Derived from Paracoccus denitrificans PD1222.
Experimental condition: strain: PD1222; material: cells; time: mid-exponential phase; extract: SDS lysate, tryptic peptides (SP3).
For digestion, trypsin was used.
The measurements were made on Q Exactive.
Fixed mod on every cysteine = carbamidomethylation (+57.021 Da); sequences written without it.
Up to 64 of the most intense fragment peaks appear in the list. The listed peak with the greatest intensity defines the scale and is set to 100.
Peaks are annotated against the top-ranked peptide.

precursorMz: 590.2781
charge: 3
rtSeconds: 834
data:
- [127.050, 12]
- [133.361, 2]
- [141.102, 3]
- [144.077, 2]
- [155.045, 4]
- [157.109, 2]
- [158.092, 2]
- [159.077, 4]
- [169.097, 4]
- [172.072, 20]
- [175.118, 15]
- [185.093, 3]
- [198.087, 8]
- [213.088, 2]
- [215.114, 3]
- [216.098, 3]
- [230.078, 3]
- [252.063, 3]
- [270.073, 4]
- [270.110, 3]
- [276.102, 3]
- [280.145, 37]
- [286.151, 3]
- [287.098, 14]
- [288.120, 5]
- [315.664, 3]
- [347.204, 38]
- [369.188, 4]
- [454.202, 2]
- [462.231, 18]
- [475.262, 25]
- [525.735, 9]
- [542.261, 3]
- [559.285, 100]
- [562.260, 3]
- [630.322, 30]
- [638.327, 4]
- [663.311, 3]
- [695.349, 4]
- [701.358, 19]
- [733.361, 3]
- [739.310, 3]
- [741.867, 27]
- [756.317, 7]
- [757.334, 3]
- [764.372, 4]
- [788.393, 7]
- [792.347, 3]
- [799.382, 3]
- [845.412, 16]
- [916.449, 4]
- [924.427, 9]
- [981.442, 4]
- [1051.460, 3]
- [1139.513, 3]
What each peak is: 175.118 y1+ +R; 347.204 y3+ +AT; 462.231 y4+ +D; 559.285 y5+ +P; 280.145 y5++; 630.322 y6+ +A; 315.664 y6++; 701.358 y7+ +A; 788.393 y8+ +S; 845.412 y9+ +G; 916.449 y10+ +A; 741.867 y15++; 799.382 y16++ +D; 172.072 b2+ +GN; 287.098 b3+ +D; 981.442 b10+; 1139.513 b12+ +SA; 157.109 y1-H2O+; 158.092 y1-NH3+; 542.261 y5-NH3+; 733.361 y15-NH3++; 155.045 b2-NH3+; 270.073 b3-NH3+; 454.202 b9-NH3++; 525.735 b11-H2O++; 144.077 a2+; 141.102 int(PA-CO); 159.077 int(SA); 169.097 int(PA); 185.093 int(DP-CO); 198.087 int(AGS-H2O); 213.088 int(DP); 216.098 int(AGS); 230.078 int(ND); 270.110 int(DAT-H2O); 288.120 int(DAT); 369.188 int(PDR); 638.327 int(PDRTPA)
Assignment: GNDPDRTPAGSAAPDATR
Match probability: 99%
PTMs: none; Calculated mass: 1767.8136 Da; Bonds covered: 11 of 17; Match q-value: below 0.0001; Protein: ATPases involved in chromosome partitioning-like protein (Pden_0845, A1B0B3); Residues: 6-23; Protein's organism: Paracoccus denitrificans; Residues the ladder does not order: G1-N2, P4-P8, A16-T17